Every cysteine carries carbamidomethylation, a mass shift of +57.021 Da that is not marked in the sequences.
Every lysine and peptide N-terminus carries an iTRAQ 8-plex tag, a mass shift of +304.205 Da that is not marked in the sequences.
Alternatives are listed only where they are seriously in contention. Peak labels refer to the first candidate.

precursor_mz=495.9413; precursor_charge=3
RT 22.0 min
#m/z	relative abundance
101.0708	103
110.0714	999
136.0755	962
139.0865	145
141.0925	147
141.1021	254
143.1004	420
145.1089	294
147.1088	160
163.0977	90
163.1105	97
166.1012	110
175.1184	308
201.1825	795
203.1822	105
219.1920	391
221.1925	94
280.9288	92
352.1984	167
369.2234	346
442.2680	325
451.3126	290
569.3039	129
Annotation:
y(1) 175.1184
y(3) 369.2234
y(5) 569.3039
b(1) 442.2680
y(3)-NH3 352.1984
Q immonium 101.0708
H immonium 110.0714
Y immonium 136.0755
Proposed peptide: HYQAIAEPPR
How sure: 90%
Modified residues: only the fixed ones | Chemical formula: C60[13C]7H104N19[15N]O18 | Calculated mass: 1484.8043 Da | Intensity explained: 49% | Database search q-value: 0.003 | Order taken from the database: Y2-I5, A6-E7

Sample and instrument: The sample under study is from Drosophila melanogaster. Digestion was done with trypsin. Which instrument and fragmentation? Q Exactive HF and HCD.